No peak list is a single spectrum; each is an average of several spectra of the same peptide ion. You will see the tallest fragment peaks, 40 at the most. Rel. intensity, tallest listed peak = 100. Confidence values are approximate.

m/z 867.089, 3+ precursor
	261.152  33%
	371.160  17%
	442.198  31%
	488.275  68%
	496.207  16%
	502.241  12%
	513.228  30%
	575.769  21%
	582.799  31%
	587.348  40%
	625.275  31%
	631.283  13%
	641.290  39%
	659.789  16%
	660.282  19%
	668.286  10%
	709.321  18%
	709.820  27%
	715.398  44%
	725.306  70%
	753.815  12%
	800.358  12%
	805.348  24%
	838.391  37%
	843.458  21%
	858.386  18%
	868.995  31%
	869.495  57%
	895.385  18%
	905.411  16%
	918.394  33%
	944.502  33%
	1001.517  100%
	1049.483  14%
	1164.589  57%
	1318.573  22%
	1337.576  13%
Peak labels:
y3 261.152
y6 488.275
y7 587.348
y8 715.398
y9 843.458
y10 944.502
y11 1001.517
y12 1164.589
y12++ 582.799
b5 371.160
b6 442.198
b7 513.228
b8 641.290
b11 918.394
b7-NH3 496.207
b15-H2O 1318.573
Proposed peptides:
1. GGQGAAAQYGGPYASVYGTQQVGGLGGK (90%)
Mods: none
Elemental formula: C113H171N33O38
Intensity explained: 56%
Backbone bonds with an ion: 13 of 27

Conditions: Organism(s): Zea mays. The fragments were produced by CID.